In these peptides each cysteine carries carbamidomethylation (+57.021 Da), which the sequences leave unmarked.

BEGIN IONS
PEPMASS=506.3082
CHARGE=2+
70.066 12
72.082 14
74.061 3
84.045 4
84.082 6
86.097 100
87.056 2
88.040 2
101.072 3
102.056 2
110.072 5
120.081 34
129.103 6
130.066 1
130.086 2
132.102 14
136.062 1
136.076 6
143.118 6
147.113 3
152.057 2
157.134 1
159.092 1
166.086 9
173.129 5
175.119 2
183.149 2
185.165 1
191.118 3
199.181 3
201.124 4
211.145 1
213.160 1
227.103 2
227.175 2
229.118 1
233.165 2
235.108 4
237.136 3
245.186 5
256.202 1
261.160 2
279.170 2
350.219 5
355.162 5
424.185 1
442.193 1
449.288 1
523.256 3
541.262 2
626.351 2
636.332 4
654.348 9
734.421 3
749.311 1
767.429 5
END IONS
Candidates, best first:
* IPEQSVLLL: tentative
Fragment annotation: 70.066 imm P | 72.082 imm V | 84.045 imm E-H2O | 86.097 imm L/I | 101.072 imm Q | 102.056 imm E | 132.102 y1 | 183.149 a2 | 185.165 internal VL-CO | 211.145 b2 | 213.160 internal VL | 227.103 internal PE | 227.175 y2-H2O | 245.186 y2 | 355.162 internal PEQ | 442.193 internal PEQS | 541.262 internal PEQSV | 626.351 a6 | 636.332 b6-H2O | 654.348 b6 | 767.429 b7

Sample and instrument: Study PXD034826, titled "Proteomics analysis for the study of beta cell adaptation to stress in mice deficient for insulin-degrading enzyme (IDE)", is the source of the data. organism=Mus musculus. Sample conditions: strain: NOD; material: pancreatic islets. For digestion, trypsin was used. Instrument used: timsTOF. The peak lists were processed by MaxQuant, which moves fragments of known charge to their 1+ m/z.